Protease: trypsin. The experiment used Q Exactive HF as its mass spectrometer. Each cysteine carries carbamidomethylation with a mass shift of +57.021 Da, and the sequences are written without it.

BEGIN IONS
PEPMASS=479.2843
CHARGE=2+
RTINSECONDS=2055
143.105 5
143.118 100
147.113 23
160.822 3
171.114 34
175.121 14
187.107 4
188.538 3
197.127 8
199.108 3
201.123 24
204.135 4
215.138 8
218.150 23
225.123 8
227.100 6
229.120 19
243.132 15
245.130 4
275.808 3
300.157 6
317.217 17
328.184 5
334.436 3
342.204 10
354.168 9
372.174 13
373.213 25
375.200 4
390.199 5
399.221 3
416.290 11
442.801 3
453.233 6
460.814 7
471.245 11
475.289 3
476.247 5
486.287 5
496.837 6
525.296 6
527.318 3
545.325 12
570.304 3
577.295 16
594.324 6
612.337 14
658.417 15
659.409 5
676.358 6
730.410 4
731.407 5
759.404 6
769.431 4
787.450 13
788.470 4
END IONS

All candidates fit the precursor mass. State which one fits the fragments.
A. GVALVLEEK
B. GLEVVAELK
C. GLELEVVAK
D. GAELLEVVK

Answer: C
Matches (b and y ions) = 1 for A, 6 for B, 9 for C and 1 for D.

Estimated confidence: 99%
Explained peaks: 143.118 a2; 171.114 b2; 201.123 y2-NH3; 147.113 y1; 218.150 y2; 229.120 int EV; 317.217 y3; 658.417 y6; 243.132 int LE; 787.450 y7; 372.174 int ELE; 545.325 y5; 471.245 int ELEV; 416.290 y4; 342.204 int LEV; 354.168 int ELE-H2O; 215.138 int LE-CO; 225.123 int LE-H2O; 300.157 b3; 328.184 int EVV; 769.431 y7-H2O; 527.318 y5-H2O; 399.221 int EVVA